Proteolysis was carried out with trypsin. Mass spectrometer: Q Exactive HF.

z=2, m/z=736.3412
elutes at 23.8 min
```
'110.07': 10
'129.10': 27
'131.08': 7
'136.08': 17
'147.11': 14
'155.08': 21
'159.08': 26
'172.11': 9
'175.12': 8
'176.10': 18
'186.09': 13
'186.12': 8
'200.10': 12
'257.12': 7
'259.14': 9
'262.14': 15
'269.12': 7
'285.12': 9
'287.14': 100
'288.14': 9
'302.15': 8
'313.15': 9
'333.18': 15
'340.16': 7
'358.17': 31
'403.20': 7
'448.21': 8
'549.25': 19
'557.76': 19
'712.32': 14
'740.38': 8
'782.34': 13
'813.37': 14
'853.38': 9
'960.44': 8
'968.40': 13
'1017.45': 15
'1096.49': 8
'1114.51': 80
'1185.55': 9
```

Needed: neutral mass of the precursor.
1470.668 Da, calculated as (m/z − 1.00728) × 2.

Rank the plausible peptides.
TGQAPGFTYTDAN[Deamidated]K
Confidence in the match: 0.99
Runners-up: none found

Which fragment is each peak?
287.14: b3 | 1114.51: y10 | 358.17: b4 | 129.10: y1-18 | 159.08: b2 | 155.08: int(PG) | 549.25: y5 | 557.76: y10^2+ | 136.08: immonium Y | 1017.45: y9 | 262.14: y2 | 333.18: y3 | 147.11: y1 | 712.32: y6 | 813.37: y7 | 186.09: int(GQ) | 200.10: int(QA) | 172.11: int(QA-28) | 1185.55: y11 | 259.14: a3 | 448.21: y4 | 302.15: int(PGF) | 1096.49: y10-18 | 960.44: y8 | 257.12: int(GQA) | 131.08: a2 | 269.12: b3-18 | 403.20: int(PGFT) | 340.16: b4-18

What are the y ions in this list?
y1, y2, y3, y4, y5, y6, y7, y8, y9, y10 and y11.

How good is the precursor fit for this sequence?
By calculation the m/z is 736.3386, which means an error of +3.5 ppm.

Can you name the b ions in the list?
b2, b3 and b4.

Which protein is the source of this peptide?
Cytochrome c (CYCS, P00004, Equus caballus), residues 41 to 54 (other genes whose proteins hold it: 1).